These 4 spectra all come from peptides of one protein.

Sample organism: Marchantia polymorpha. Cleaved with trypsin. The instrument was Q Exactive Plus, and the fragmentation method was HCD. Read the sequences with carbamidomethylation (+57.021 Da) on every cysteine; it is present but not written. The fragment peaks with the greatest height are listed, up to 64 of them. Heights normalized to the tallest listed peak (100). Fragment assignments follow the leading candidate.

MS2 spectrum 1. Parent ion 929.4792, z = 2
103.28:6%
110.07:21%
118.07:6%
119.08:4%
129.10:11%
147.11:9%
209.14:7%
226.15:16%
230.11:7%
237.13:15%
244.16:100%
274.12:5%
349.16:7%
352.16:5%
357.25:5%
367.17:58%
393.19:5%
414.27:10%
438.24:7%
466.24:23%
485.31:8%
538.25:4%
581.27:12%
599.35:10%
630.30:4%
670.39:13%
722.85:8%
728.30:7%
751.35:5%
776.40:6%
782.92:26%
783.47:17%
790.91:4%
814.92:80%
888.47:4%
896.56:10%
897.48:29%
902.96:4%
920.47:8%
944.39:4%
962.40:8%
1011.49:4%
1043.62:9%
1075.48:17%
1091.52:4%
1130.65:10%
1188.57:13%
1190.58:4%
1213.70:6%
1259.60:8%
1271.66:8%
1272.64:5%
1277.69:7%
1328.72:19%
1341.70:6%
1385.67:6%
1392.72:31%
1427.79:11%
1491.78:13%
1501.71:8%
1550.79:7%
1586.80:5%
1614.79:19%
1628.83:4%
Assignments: 147.11 (y1+), 244.16 (y2+), 357.25 (y3+), 414.27 (y4+), 485.31 (y5+), 599.35 (y6+), 670.39 (y7+), 783.47 (y8+), 896.56 (y9+), 1043.62 (y10+), 1130.65 (y11+), 1277.69 (y12+), 1392.72 (y13+), 1491.78 (y14+), 1628.83 (y15+), 814.92 (y15++), 230.11 (b2+), 367.17 (b3+), 466.24 (b4+), 581.27 (b5+), 728.30 (b6+), 962.40 (b8+), 1075.48 (b9+), 538.25 (b9++), 1188.57 (b10+), 1259.60 (b11+), 630.30 (b11++), 722.85 (b13++), 1501.71 (b14+), 751.35 (b14++), 1614.79 (b15+), 129.10 (y1-H2O+), 226.15 (y2-H2O+), 1213.70 (y12-CH4SO+), 1328.72 (y13-CH4SO+), 1427.79 (y14-CH4SO+), 782.92 (y15-CH4SO++), 349.16 (b3-H2O+), 944.39 (b8-H2O+), 1011.49 (b9-CH4SO+), 1550.79 (b15-CH4SO+), 438.24 (a4+), 1586.80 (a15+), 897.48 (precursor-CH4SO++), 920.47 (precursor-H2O++), 209.14 (HV-CO internal), 237.13 (HV internal), 352.16 (HVD internal), 110.07 (imm(H))
Peptide candidates:
1. TQHVDM[+15.9949]SFILANAGLPK (prob. 99%)

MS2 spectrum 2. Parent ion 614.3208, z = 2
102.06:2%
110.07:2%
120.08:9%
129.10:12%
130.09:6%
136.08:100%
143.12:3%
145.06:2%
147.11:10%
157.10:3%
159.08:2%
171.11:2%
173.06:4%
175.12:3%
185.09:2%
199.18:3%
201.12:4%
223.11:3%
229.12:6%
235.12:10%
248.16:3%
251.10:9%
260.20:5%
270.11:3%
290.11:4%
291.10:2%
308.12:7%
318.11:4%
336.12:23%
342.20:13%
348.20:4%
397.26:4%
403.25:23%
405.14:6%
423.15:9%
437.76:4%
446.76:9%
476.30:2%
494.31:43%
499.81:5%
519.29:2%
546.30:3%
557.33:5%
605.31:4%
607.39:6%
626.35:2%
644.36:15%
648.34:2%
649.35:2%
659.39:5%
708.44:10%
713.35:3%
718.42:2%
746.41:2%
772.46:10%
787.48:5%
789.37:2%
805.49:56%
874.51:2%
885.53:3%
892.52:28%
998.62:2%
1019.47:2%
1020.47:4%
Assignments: 147.11 (y1+), 260.20 (y2+), 397.26 (y3+), 494.31 (y4+), 607.39 (y5+), 708.44 (y6+), 805.49 (y7+), 403.25 (y7++), 892.52 (y8+), 446.76 (y8++), 173.06 (b2+), 336.12 (b3+), 423.15 (b4+), 129.10 (y1-H2O+), 130.09 (y1-NH3+), 476.30 (y4-H2O+), 787.48 (y7-H2O+), 874.51 (y8-H2O+), 437.76 (y8-H2O++), 519.29 (y9-H2O++), 318.11 (b3-H2O+), 405.14 (b4-H2O+), 145.06 (a2+), 308.12 (a3+), 605.31 (precursor-H2O++), 157.10 (SP-CO internal), 185.09 (SP internal), 223.11 (YS-CO internal), 235.12 (PH internal), 251.10 (YS internal), 348.20 (LPH internal), 546.30 (PTLPH internal), 659.39 (PTLPHL internal), 110.07 (imm(H)), 136.08 (imm(Y))
Peptide candidates:
1. DGYSPTLPHLK (prob. 99%)

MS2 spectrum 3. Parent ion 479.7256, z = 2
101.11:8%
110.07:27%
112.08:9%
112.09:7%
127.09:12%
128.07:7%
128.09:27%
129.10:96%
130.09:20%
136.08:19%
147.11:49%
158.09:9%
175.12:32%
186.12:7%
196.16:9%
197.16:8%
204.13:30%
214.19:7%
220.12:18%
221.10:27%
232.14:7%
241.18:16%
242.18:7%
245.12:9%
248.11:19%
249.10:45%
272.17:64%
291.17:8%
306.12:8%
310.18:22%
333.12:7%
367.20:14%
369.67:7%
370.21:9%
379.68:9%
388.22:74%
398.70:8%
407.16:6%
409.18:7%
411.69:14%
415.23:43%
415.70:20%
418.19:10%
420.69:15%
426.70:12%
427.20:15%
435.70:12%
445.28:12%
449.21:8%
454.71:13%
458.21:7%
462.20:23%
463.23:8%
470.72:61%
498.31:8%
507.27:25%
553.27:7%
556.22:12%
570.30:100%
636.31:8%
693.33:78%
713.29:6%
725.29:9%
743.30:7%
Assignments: 175.12 (y1+), 232.14 (y2+), 507.27 (y5+), 636.31 (y6+), 693.33 (y7+), 415.70 (y8++), 158.09 (y1-NH3+), 248.11 (b2-H2O+), 249.10 (b2-NH3+), 306.12 (b3-NH3+), 470.72 (precursor-H2O++), 110.07 (imm(H)), 112.09 (imm(R-NH3))
Peptide candidates:
1. QHGEGFAGR (prob. 90%)

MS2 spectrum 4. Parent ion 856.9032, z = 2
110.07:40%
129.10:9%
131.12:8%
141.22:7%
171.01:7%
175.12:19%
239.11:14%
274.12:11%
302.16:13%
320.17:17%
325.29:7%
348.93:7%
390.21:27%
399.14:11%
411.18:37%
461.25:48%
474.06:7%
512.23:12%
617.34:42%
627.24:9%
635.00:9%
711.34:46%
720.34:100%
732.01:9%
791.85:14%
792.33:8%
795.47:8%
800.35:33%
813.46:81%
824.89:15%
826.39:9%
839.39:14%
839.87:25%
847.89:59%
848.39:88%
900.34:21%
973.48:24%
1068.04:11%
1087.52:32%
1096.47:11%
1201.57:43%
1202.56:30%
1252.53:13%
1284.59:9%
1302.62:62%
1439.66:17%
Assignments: 175.12 (y1+), 390.21 (y3+), 461.25 (y4+), 617.34 (y6+), 813.46 (y8+), 973.48 (y9+), 1087.52 (y10+), 1201.57 (y11+), 1302.62 (y12+), 1439.66 (y13+), 720.34 (y13++), 800.35 (y14++), 274.12 (b2+), 411.18 (b3+), 512.23 (b4+), 900.34 (b7+), 1096.47 (b9+), 1252.53 (b11+), 1284.59 (y12-H2O+), 711.34 (y13-H2O++), 791.85 (y14-NH3++), 847.89 (precursor-H2O++), 848.39 (precursor-NH3++), 239.11 (HT internal), 399.14 (CHT internal), 110.07 (imm(H))
Peptide candidates:
1. ICHTNNCPVGVASQR (prob. 99%)

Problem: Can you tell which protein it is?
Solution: glutamate synthase (ferredoxin) (AXG93_3217s1470, A0A176VWF3).